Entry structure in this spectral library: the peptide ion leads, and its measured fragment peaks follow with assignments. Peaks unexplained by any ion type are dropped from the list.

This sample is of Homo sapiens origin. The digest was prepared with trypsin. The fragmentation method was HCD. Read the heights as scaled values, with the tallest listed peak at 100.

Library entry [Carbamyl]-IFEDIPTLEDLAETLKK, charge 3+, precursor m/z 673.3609
102.055 4 immonium E
120.081 47 immonium F
129.102 100 a_1+
130.086 3 y_1-NH3+
147.112 8 y_1+
157.097 46 b_1+
171.112 4 internal PT-CO
181.097 3 internal PT-H2O
199.107 7 internal PT
201.123 11 internal DI-CO
229.118 3 internal DI
245.076 11 internal ED
249.122 8 internal FE-CO
275.206 4 y_2+
277.117 17 internal FE
304.164 10 b_2+
358.160 4 internal EDI
392.144 50 internal FED
441.237 4 internal PTLE
489.339 4 y_4+
505.228 8 internal FEDI
556.257 5 internal PTLED
580.331 3 y_10++
618.387 3 y_5+
630.851 3 y_11++
670.376 7 y_12-H2O++
679.380 99 y_12++
689.415 7 y_6+
735.922 12 y_13++
793.434 11 y_14++
802.505 6 y_7+
848.949 4 y_15-H2O++
857.957 9 y_15++
917.528 8 y_8+
931.493 10 y_16++
1046.569 11 y_9+
1159.660 7 y_10+
1260.704 6 y_11+
1339.729 2 y_12-H2O+
1357.754 45 y_12+
Confidence in the match: 99%